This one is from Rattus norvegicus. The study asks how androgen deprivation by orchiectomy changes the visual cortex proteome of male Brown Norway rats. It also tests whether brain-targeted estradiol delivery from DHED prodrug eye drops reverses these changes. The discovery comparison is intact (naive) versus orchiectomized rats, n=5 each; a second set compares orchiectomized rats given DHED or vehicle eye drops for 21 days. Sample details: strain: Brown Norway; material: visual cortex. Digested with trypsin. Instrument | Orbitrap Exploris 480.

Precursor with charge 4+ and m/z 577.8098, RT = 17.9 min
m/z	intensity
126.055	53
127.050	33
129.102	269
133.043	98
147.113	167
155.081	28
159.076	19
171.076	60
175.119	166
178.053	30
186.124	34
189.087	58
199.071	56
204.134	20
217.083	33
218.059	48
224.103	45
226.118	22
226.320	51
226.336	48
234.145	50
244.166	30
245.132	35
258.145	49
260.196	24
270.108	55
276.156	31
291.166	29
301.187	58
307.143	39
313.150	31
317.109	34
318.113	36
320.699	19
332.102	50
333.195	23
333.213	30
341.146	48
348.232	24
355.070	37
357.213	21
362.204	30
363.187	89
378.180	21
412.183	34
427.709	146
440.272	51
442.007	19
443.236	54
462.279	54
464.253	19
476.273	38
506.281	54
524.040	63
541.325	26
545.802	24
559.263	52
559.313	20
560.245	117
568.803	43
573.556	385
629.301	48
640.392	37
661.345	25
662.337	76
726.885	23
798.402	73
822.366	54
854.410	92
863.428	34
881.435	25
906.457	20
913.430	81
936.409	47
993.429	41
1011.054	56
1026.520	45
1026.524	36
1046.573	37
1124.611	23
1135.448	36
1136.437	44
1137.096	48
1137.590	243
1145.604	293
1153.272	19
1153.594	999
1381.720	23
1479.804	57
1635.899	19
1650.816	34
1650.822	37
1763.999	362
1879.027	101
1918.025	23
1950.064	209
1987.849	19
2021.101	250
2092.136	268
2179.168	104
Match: ESAAADKRPTVRPSSDVTHKR
Confidence: 99%
Also possible: n/a
Modifications: none
Formula: C95H162N34O33
Calculated monoisotopic mass: 2307.2044 Da
Precursor mass error: +2.5 ppm
Bonds covered: 13 of 20
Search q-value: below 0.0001
Stretches of unproven order: P9-R12, P13-D16, H19-K20
Matched peaks: 175.119 = y1, 189.087 = a2, 199.071 = b2-H2O, 217.083 = b2, 270.108 = b3-H2O, 320.699 = y5 2+, 341.146 = b4-H2O, 412.183 = b5-H2O, 440.272 = y3, 541.325 = y4, 573.556 = parent-NH3 4+, 640.392 = y5, 1011.054 = y18 2+, 1026.524 = y9, 1046.573 = y19 2+, 1479.804 = y13, 1635.899 = y14, 1650.822 = b16-H2O, 1763.999 = y15, 1879.027 = y16, 1950.064 = y17, 2021.101 = y18, 2092.136 = y19, 2179.168 = y20